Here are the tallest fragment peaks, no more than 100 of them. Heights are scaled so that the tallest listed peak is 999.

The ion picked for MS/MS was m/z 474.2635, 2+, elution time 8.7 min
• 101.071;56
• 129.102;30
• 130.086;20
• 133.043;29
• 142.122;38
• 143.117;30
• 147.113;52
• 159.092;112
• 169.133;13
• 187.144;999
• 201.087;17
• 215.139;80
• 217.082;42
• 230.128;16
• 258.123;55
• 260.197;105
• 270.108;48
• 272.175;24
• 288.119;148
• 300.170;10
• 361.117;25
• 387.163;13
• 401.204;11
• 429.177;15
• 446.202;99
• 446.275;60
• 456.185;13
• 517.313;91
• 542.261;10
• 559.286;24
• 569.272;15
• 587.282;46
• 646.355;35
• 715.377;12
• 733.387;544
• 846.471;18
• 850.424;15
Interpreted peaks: 147.113 (y1 +K), 260.197 (y2 +I), 446.275 (y3 +W), 517.313 (y4 +A), 646.355 (y5 +E), 733.387 (y6 +S), 846.471 (y7 +I), 215.139 (b2 +TI), 129.102 (y1-H2O), 130.086 (y1-NH3), 715.377 (y6-H2O), 187.144 (a2), 201.087 (int EA), 217.082 (int SE), 230.128 (int AW-CO), 258.123 (int AW), 270.108 (int SEA-H2O), 272.175 (int WI-CO), 288.119 (int SEA), 300.170 (int WI), 387.163 (int EAW), 401.204 (int ISEA), 159.092 (Imm-W)
Likeliest peptide: TISEAWIK
Probability: 99%
Chemical formula: C44H70N10O13
Calculated mass: 946.5124 Da
Mass error: +0.1 ppm
Share of listed intensity explained: 86%
Bonds covered: 7 of 7
Observed mass: 946.512 Da
Order taken from the database: none

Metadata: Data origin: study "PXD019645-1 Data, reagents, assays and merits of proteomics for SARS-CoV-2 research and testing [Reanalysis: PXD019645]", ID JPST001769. Cell line proteomes, likely fractionated for deep coverage and in part stable isotope labelled; LC-MS/MS on Orbitrap Fusion Lumos; reprocessed with MaxQuant. Proteins were proteolysed with trypsin. MS/MS acquired on Orbitrap Fusion Lumos.